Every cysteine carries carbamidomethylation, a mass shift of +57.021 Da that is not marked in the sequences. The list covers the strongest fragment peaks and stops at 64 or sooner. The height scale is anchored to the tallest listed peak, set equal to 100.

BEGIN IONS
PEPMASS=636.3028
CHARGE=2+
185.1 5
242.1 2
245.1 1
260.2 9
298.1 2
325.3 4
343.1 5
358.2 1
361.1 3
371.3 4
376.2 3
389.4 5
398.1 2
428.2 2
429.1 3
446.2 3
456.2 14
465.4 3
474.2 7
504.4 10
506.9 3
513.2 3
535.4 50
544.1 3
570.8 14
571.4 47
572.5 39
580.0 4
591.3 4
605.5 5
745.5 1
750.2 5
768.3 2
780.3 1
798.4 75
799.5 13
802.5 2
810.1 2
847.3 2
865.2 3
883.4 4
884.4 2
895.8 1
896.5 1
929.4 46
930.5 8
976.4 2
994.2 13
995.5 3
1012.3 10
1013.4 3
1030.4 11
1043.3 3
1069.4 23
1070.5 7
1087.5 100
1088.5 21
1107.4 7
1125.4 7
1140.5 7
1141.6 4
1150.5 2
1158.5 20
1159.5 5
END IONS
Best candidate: IAGTMYMDEIK (near certain, 99%)
Modified residues: none
Elemental formula: C55H90N12O18S2
Error: -2.1 ppm
Share of listed intensity explained: 72%
Bond coverage: 9 of 10
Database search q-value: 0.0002
From protein: Methyl-accepting chemotaxis protein McpB (mcpB, P39215)
Position in protein: 264-274
Protein's organism: Bacillus subtilis
Measured neutral mass: 1270.591 Da
Order taken from the database: Y6-M7
Peak labels: {"y9": 1087.5, "y6": 798.4, "y9-H2O 2+": 535.4, "y7": 929.4, "y9-H2O": 1069.4, "y9 isotope": 1088.5, "y10": 1158.5, "y10-H2O 2+": 570.8, "b5-H2O": 456.2, "y6 isotope": 799.5, "y8": 1030.4, "b9": 1012.3, "y4": 504.4, "y2": 260.2, "y7 isotope": 930.5, "b10": 1125.4, "y10-H2O": 1140.5, "b5": 474.2, "b10-H2O": 1107.4, "b4": 343.1, "y10 isotope": 1159.5, "b2": 185.1, "b8": 883.4, "y3-H2O": 371.3, "b4-H2O": 325.3, "y10-H2O isotope": 1141.6, "a5": 446.2, "b3": 242.1, "b7": 768.3, "b8 isotope": 884.4, "y6-H2O": 780.3}

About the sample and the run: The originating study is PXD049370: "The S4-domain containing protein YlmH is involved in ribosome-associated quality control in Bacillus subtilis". Source organism: Bacillus subtilis subsp. subtilis str. 168. Proteins were subjected to digestion with trypsin. Spectrometer: Q Exactive Plus. Fragments were measured at unit resolution, so match them within 0.5 m/z.